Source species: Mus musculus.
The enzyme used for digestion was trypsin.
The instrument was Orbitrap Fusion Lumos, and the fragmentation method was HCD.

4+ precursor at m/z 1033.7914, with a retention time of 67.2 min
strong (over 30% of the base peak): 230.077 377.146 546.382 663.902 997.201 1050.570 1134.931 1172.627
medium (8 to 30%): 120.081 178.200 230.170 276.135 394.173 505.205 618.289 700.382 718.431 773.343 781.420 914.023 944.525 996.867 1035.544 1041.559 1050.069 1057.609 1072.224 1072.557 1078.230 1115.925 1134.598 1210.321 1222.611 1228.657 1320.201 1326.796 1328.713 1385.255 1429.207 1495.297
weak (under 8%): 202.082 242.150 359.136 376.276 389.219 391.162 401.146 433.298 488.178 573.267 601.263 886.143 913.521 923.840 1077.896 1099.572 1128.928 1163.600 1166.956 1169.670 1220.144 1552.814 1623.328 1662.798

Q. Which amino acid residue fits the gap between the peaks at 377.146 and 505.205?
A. A difference of 128.059 is observed; it matches glutamine (Q), residue mass 128.059.

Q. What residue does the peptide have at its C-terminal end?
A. Lysine, written K.

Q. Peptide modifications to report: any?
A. Yes: a TMT 6/10/11-plex tag on K35.

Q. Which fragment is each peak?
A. y1 +K(tmt) (376.28), y2 +G (433.30), y3 +L (546.38), y5 +GD (718.43), y7 +PE (944.53), y8 +L (1057.61), y10 +LR (1326.80), y10^2 (663.90), y14^2 (913.52), y17^2 +SGE (1050.07), y17^3 (700.38), y25^3 (996.87), y27^3 +QD (1077.90), y29^3 +GI (1134.60), b2 +ND (230.08), b3 +F (377.15), b4 +Q (505.21), b5 +L (618.29), y17-NH3^2 (1041.56), b3-H2O (359.14), b4-NH3 (488.18), b5-NH3 (601.26), a2 (202.08), internal-QL (242.15), internal-FQ (276.14), internal-FQL (389.22), internal-DFQ (391.16), imm F (120.08), tag ion (230.17), y14^2 13C (914.02), y17^2 13C (1050.57)

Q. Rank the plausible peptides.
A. {"NDFQLIGIQDGYLSLLQDSGEVREDLRLPEGDLGK(tmt)": "almost certain"}

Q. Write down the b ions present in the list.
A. b2, b3, b4 and b5.

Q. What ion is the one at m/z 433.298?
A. The peak at m/z 433.298 comes from y2, that is, the last 2 residues (GK), charge 1+.

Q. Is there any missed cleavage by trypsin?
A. 2; cleavage was missed after R23 and R27.

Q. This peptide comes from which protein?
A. Eukaryotic translation initiation factor 5A-1 (Eif5a, P63242), residues 87 to 121.